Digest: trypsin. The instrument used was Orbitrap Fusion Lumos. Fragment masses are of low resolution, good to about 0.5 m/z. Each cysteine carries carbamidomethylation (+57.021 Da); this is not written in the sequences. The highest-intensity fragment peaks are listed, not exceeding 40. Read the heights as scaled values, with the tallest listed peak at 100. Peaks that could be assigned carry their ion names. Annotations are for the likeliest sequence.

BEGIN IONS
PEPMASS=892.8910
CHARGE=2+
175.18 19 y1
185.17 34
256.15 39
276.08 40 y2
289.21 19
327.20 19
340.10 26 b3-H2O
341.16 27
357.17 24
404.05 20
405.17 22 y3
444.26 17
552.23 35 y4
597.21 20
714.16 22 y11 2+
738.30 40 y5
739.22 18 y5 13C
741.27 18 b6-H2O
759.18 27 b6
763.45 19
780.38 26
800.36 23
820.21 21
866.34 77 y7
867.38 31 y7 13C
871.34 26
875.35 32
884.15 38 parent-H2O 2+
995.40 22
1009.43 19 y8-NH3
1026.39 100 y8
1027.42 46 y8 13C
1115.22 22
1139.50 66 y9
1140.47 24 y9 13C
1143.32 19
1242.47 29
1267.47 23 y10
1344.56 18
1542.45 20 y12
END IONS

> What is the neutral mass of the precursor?
Take the m/z, subtract 1.00728, multiply what remains by 2, and you get 1783.767 Da.

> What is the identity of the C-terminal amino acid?
It is arginine (R).

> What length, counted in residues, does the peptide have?
14 residues.

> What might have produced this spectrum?
ELDCQLCGAWFETR
Estimated probability: 99%

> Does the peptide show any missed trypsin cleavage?
No.

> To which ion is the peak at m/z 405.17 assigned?
m/z 405.17 is identified as y3, representing the last 3 residues (ETR), charge 1+.

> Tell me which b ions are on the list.
b6.

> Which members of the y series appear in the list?
y1, y2, y3, y4, y5, y7, y8, y9, y10, y11 and y12.